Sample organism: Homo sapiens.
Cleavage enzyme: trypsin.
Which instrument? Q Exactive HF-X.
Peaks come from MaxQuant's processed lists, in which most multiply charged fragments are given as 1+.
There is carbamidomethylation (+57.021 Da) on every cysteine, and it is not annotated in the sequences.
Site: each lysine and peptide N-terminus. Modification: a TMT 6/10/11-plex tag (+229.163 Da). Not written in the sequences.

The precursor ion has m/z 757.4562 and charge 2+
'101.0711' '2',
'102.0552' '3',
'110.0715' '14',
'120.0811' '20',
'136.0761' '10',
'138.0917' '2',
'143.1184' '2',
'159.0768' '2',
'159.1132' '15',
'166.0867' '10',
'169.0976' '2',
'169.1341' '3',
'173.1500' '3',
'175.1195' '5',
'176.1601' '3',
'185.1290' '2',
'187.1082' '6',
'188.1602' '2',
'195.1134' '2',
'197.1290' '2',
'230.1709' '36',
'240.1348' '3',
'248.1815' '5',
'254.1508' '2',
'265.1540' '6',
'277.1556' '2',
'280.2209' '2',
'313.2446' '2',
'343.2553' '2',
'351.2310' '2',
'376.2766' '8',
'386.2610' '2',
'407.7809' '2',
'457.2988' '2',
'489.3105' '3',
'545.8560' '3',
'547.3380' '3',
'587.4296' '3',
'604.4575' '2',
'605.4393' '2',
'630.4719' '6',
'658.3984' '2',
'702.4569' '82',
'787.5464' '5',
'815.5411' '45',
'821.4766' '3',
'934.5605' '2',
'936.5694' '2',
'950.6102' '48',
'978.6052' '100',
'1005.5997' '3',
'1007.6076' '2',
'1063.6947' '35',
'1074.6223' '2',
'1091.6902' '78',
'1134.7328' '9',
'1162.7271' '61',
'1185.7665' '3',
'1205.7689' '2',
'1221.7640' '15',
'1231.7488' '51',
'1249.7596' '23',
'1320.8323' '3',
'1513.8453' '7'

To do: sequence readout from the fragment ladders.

The 2+ precursor at m/z 757.4562 corresponds to a neutral mass of 1512.898 Da.

b series, N-terminal residue first, counted from a proton (1.007):
b1 587.4296: +586.4223 = K(+229.16) with the terminal +229.16
b2 702.4569: +115.0273 = D
b3 815.5411: +113.0842 = L/I
b4 978.6052: +163.0641 = Y
b5 1091.6902: +113.0850 = L/I
b6 1162.7271: +71.0369 = A
b7 1249.7596: +87.0325 = S
From the final b ion to the full peptide (MH+, water subtracted): 246.13 = a gap (could be F + V, in either order)

So far the sequence reads KDLYLAS(246.13 Da), with masses in place of the unread parts. Any L could be I.

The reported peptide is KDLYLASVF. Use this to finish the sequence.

VF weighs 246.137, for the gap of 246.13.
Total: 1512.896 Da calculated, 1512.898 Da from the precursor.

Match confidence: firm
What each peak is:
166.0867 → y(1)
265.1540 → y(2)
587.4296 → b(1)
702.4569 → b(2)
815.5411 → b(3)
978.6052 → b(4)
1091.6902 → b(5)
1162.7271 → b(6)
1249.7596 → b(7)
1231.7488 → b(7)-H2O
787.5464 → a(3)
950.6102 → a(4)
1063.6947 → a(5)
1134.7328 → a(6)
1221.7640 → a(7)
159.0768 → internal AS
159.1132 → internal SV-CO
169.0976 → internal SV-H2O
185.1290 → internal LA
187.1082 → internal SV
277.1556 → internal LY
120.0811 → imm F
136.0761 → imm Y
230.1709 → tag ion